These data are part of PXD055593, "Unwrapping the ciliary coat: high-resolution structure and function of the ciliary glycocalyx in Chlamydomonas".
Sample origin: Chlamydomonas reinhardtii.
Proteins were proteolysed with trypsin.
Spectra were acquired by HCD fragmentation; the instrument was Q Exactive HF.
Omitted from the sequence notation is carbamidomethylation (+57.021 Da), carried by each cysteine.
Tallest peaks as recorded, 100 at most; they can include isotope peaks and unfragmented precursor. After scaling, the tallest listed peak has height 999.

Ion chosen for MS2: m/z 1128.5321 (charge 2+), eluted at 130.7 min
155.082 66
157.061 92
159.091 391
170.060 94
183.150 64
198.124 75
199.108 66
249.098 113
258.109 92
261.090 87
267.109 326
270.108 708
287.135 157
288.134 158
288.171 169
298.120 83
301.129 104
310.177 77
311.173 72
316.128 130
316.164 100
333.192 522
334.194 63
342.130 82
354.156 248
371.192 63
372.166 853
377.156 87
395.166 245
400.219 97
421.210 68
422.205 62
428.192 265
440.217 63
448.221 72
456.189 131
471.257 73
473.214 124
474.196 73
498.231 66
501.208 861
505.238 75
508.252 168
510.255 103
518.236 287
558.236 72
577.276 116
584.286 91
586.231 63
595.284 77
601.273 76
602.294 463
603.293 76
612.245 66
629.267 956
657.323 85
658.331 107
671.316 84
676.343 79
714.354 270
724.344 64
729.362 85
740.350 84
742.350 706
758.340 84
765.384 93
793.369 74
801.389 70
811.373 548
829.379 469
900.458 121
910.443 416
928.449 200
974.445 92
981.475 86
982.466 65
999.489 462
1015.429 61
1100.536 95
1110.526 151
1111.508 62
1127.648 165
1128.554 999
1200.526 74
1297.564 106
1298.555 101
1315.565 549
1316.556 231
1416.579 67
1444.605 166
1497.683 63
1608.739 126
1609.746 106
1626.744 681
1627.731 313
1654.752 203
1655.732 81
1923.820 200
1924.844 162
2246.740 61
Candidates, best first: {"EWMELERPEDEPLPGDWK": "90%"}
PTMs: none; Formula: C101H146N24O33S; Calculated monoisotopic mass: 2255.0205 Da; Precursor mass error: +12.9 ppm; Share of listed intensity explained: 22%; Bonds covered: 9 of 17; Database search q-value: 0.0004; Observed mass: 2255.050 Da; Order not shown by the fragments: E1-W2, M3-R7, P8-E9, P12-L13, W17-K18
What each peak is: 159.091 = Imm-W; 288.134 = a2; 298.120 = b2-18; 316.128 = b2; 316.164 = y2-17; 333.192 = y2; 334.194 = y2 13C; 448.221 = y3; 505.238 = y4; 584.286 = y5-18; 602.294 = y5; 603.293 = y5 13C; 974.445 = b7; 1200.526 = b9; 1297.564 = b10-18; 1315.565 = b10; 1444.605 = b11; 1626.744 = a13; 1654.752 = b13; 1923.820 = b16